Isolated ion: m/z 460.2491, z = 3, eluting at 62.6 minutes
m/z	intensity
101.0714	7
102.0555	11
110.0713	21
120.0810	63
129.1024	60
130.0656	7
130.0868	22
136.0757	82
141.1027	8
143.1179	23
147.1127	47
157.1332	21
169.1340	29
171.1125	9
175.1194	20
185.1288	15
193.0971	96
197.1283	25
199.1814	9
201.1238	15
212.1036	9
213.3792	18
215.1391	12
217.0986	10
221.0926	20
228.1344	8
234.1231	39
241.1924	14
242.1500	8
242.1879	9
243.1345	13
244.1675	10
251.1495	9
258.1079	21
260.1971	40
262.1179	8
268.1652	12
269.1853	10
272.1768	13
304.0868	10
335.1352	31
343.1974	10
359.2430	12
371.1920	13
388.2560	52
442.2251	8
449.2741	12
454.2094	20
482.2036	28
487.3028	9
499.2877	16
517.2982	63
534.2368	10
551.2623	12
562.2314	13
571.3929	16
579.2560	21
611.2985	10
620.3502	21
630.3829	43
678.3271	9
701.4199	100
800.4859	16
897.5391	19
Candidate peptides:
  GYNFPVALEGALK	99%
Modified residues: none
Calculated monoisotopic mass: 1377.7293 Da
Precursor mass error: -2.7 ppm
Bond coverage: 10 of 12
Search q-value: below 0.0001
Fragment assignments: 147.11: y1 | 260.20: y2 | 388.26: y4 | 517.30: y5 | 630.38: y6 | 701.42: y7 | 800.49: y8 | 897.54: y9 | 449.27: y9^2 | 221.09: b2 | 335.14: b3 | 482.20: b4 | 579.26: b5 | 678.33: b6 | 129.10: y1-H2O | 130.09: y1-NH3 | 242.19: y2-H2O | 499.29: y5-H2O | 562.23: b5-NH3 | 193.10: a2 | 454.21: a4 | 551.26: a5 | 143.12: internal-VA-CO | 157.13: internal-AL-CO | 169.13: internal-PV-CO | 171.11: internal-VA | 185.13: internal-AL | 197.13: internal-PV | 215.14: internal-LE-CO | 234.12: internal-NF-CO | 242.15: internal-GAL | 243.13: internal-LE | 258.11: internal-EGA | 262.12: internal-NF | 268.17: internal-PVA | 371.19: internal-ALEG | 102.06: imm E | 120.08: imm F | 136.08: imm Y

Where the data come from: Taxonomy: Maribacter sp. MAR_2009_72. Conditions of this sample: strain: MAR_2009_72 (DSM 29384); material: cells; medium: HaHa_100V with 0.3 g/L casamino acids; treatment: galactose; dose: 2 g/L; time: harvest at OD600 0.25. The peptides result from digestion with trypsin. MS instrument: Q Exactive HF | fragmentation: HCD.